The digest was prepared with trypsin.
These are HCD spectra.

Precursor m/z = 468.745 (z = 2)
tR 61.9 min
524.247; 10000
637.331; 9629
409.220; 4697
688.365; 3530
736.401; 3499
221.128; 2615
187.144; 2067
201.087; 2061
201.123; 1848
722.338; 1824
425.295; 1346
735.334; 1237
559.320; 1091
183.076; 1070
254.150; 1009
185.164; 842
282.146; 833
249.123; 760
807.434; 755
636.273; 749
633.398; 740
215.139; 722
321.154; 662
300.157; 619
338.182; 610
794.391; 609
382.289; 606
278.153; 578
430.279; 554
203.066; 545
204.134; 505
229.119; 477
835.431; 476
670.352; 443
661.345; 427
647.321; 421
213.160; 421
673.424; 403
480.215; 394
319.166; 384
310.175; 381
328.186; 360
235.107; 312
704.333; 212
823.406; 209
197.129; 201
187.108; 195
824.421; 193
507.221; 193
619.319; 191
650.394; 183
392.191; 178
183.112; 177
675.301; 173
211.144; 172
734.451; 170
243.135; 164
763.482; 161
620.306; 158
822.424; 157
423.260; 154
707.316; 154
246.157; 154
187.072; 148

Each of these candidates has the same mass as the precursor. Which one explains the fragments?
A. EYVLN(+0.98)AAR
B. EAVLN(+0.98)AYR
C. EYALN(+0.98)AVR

Result: B, EAVLN(+0.98)AYR.

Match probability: 0.99
Assignments:
338.182 → y2 +YR
409.220 → y3 +A
524.247 → y4 +N(+0.98)
637.331 → y5 +L
319.166 → y5^2
736.401 → y6 +V
807.434 → y7 +A
201.087 → b2 +EA
300.157 → b3 +V
321.154 → y2-NH3
392.191 → y3-NH3
507.221 → y4-NH3
620.306 → y5-NH3
183.076 → b2-H2O
282.146 → b3-H2O
185.164 → internal-VL-CO
187.072 → internal-N(+0.98)A
201.123 → internal-LN(+0.98)-CO
213.160 → internal-VL
229.119 → internal-LN(+0.98)
235.107 → internal-AY
328.186 → internal-VLN(+0.98)